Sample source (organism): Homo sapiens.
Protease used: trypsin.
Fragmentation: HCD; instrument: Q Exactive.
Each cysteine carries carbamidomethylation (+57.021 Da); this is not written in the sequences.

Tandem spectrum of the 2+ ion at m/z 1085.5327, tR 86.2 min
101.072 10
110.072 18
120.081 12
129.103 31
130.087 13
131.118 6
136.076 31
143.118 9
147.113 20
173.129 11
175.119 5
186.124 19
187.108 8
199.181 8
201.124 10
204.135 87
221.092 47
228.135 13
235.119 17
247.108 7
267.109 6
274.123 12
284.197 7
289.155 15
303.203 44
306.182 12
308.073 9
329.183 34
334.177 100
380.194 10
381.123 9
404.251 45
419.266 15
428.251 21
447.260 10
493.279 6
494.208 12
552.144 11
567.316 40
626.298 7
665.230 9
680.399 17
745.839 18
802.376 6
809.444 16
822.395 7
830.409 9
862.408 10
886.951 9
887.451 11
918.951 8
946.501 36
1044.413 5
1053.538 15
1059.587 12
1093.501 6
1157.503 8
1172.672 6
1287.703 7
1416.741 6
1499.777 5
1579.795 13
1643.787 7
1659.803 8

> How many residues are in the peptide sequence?
18 residues.

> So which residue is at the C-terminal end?
The residue is lysine (K).

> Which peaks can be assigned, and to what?
147.113 → y1
204.135 → y2
303.203 → y3
404.251 → y4
567.316 → y5
680.399 → y6
809.444 → y7
946.501 → y8
1059.587 → y9
1172.672 → y10
1287.703 → y11
1416.741 → y12
862.408 → y14++
918.951 → y15++
221.092 → b2
334.177 → b3
447.260 → b4
745.839 → b12++
802.376 → b13++
129.103 → y1-H2O
130.087 → y1-NH3
186.124 → y2-H2O
187.108 → y2-NH3
1499.777 → y13-CH4SO
1659.803 → y14-CH4SO
830.409 → y14-CH4SO++
886.951 → y15-CH4SO++
306.182 → a3
419.266 → a4
1053.538 → prec-CH4SO++
173.129 → int(TV-CO)
201.124 → int(TV)
267.109 → int(HE)
274.123 → int(IC)
284.197 → int(GII)
308.073 → int(CM[Oxidation])
380.194 → int(IHE)
493.279 → int(LIHE)
552.144 → int(CM[Oxidation]ED)
110.072 → imm H
136.076 → imm Y
887.451 → y15-CH4SO++ M+1

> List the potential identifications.
YGIICM[Oxidation]EDLIHEIYTVGK
Certainty: almost certain, 99%

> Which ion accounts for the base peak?
The peak at m/z 334.177 is assigned to b3, which represents the first 3 residues (YGI), charge 1+.

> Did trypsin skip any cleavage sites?
No, none.

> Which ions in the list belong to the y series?
y1, y2, y3, y4, y5, y6, y7, y8, y9, y10, y11, y12, y14 and y15.